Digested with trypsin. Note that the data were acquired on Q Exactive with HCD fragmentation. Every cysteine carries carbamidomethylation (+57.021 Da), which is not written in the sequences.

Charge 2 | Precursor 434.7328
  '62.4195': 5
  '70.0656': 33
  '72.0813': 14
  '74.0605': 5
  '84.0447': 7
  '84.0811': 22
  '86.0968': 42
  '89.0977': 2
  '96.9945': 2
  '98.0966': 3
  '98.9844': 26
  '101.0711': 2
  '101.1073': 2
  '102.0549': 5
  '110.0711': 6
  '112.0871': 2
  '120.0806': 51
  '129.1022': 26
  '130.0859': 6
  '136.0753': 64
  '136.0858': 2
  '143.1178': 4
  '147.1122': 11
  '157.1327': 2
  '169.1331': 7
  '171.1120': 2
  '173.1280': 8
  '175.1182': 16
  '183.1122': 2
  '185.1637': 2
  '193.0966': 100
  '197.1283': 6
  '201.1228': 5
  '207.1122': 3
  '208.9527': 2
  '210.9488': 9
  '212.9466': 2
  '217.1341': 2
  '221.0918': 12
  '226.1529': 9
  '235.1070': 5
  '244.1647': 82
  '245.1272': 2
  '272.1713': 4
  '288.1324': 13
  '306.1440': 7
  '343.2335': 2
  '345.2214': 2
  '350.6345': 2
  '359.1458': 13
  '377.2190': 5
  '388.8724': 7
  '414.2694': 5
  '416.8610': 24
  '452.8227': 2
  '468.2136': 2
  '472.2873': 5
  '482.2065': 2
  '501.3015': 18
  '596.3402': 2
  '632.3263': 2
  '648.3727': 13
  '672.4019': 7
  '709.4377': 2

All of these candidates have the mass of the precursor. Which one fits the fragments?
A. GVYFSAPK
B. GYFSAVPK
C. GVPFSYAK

B fits best. The b and y ion matches total 2 for A, 7 for B and 1 for C.

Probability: 99%
Peaks accounted for: 193.0966 -> a2 | 244.1647 -> y2 | 136.0753 -> Imm-Y | 120.0806 -> Imm-F | 70.0656 -> Imm-P | 129.1022 -> y1-H2O | 84.0811 -> Imm-K-NH3 | 501.3015 -> y5 | 72.0813 -> Imm-V | 648.3727 -> y6 | 288.1324 -> internal-FSA-H2O | 221.0918 -> b2 | 147.1122 -> y1 | 226.1529 -> y2-H2O | 169.1331 -> internal-VP-CO | 306.1440 -> internal-FSA | 130.0859 -> y1-NH3 | 197.1283 -> internal-VP | 235.1070 -> internal-FS | 414.2694 -> y4 | 143.1178 -> internal-AV-CO | 207.1122 -> internal-FS-CO | 171.1120 -> internal-AV | 101.1073 -> Imm-K | 343.2335 -> y3